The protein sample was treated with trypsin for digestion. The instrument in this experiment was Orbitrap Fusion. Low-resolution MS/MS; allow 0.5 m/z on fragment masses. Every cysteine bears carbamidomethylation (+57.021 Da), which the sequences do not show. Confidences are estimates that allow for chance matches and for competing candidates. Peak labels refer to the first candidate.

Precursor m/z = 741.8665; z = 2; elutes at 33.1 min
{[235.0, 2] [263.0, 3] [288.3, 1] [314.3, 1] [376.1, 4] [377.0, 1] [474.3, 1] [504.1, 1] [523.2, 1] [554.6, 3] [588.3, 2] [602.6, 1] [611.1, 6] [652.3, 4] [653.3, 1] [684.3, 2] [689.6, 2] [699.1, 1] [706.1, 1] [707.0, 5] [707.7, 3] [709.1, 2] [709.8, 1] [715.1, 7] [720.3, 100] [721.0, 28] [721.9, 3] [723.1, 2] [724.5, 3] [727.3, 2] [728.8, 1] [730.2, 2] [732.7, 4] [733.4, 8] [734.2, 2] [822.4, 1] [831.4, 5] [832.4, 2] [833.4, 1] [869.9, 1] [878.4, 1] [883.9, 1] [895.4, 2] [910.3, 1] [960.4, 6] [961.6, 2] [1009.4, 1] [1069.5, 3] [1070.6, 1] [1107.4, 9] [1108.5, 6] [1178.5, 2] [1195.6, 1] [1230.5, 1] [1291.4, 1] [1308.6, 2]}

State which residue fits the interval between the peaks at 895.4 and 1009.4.
That is a gap of 114.0, so it matches asparagine (N) (residue mass 114.0).

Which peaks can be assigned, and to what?
263.0 [b2], 376.1 [b3], 377.0 [b3+i], 474.3 [y4], 588.3 [y5], 611.1 [y10^2], 652.3 [b5], 653.3 [b5+i], 684.3 [y11^2], 831.4 [y7], 832.4 [y7+i], 895.4 [b7], 960.4 [y8], 961.6 [y8+i], 1009.4 [b8], 1107.4 [y9], 1108.5 [y9+i], 1178.5 [b10-NH3], 1308.6 [b11]

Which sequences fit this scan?
DFIFENENSVIR - 0.99

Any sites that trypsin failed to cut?
None present.

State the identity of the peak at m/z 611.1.
Assignment for m/z 611.1: y10^2, i.e. the last 10 residues (IFENENSVIR), charge 2+.

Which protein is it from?
Alpha-glycosidase (B2M23_07160, A0AAC9QT59), residues 317 to 328 (other genes whose proteins hold it: 2).